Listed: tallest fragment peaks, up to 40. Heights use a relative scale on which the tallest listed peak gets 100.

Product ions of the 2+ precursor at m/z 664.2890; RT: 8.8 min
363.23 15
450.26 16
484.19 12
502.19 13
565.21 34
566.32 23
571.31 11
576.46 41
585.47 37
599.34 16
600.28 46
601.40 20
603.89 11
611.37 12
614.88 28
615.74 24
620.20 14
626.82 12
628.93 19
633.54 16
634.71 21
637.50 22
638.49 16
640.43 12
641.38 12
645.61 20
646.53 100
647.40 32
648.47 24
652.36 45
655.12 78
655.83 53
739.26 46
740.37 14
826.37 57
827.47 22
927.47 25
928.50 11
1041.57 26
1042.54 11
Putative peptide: ASQNTSSSN[Deamidated]SSTR
Estimated probability: 98%
Next best: n/a
Modified residues: deamidation on N9 | Molecular formula: C48H82N18O26 | Monoisotopic mass: 1326.5648 Da | Precursor error: -1.0 ppm | Matched intensity: 46% | Cleavages seen: 10 of 12 | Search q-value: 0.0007 | Organism: Homo sapiens | Precursor neutral mass: 1326.563 Da
Labelled peaks:
363.23 15 y3
450.26 16 y4
484.19 12 b5-H2O
502.19 13 b5
565.21 34 y5
566.32 23 ?
571.31 11 b6-H2O
576.46 41 ?
585.47 37 y11 2+
599.34 16 ?
600.28 46 ?
601.40 20 ?
603.89 11 ?
611.37 12 ?
614.88 28 ?
615.74 24 ?
620.20 14 ?
626.82 12 ?
628.93 19 y12 2+
633.54 16 ?
634.71 21 ?
637.50 22 ?
638.49 16 ?
640.43 12 ?
641.38 12 ?
645.61 20 ?
646.53 100 ?
647.40 32 ?
648.47 24 ?
652.36 45 y6
655.12 78 prec-H2O 2+
655.83 53 ?
739.26 46 y7
740.37 14 y7 13C
826.37 57 y8
827.47 22 y8 13C
927.47 25 y9
928.50 11 y9 13C
1041.57 26 y10
1042.54 11 y10 13C

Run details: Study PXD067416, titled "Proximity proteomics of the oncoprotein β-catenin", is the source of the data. The sample originates from Homo sapiens. Recorded for this sample: strain: HEK293T; material: cells, streptavidin pull-down of biotinylated proteins; genotype: BioID-CTNNB1 fusion, transient; treatment: biotin; dose: 50 µM biotin; time: 18 h biotin labelling; medium: DMEM with 10% fetal bovine serum. Protein cleavage by trypsin. MS instrument: LTQ Orbitrap Velos | fragmentation: CID. The fragment scans are low resolution (about ±0.5 m/z).